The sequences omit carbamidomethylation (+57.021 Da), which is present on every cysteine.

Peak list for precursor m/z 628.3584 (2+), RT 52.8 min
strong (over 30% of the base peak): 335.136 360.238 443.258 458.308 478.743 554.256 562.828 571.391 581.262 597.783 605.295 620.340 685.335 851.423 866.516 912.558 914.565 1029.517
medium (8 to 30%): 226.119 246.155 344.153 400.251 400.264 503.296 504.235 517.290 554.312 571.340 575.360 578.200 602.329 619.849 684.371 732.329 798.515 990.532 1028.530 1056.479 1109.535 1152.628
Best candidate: NTQNNLIVLAR
Probability correct: 99%
PTMs: none
Chemical formula: C53H94N18O17
Explained intensity: 33%
Protein match: Lipoprotein (Fjoh_4478, A5FBE8)
Position in protein: 134-144
Neutral mass: 1254.702 Da
Residues the ladder does not order: T2-Q3, N5-L6, V8-L9, A10-R11
Fragment ions: 246.155 (y2), 458.308 (y4), 571.391 (y5), 798.515 (y7), 912.558 (y8), 571.340 (y10(2+)), 344.153 (b3), 685.335 (b6), 562.828 (y10-17(2+)), 619.849 (prec-17(2+))

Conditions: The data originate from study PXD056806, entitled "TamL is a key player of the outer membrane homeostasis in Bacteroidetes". The origin of the sample is Flavobacterium johnsoniae. Conditions of this sample: medium: CYE medium. Proteolysis was carried out with trypsin. The mass spectrometer used for acquisition was timsTOF Pro.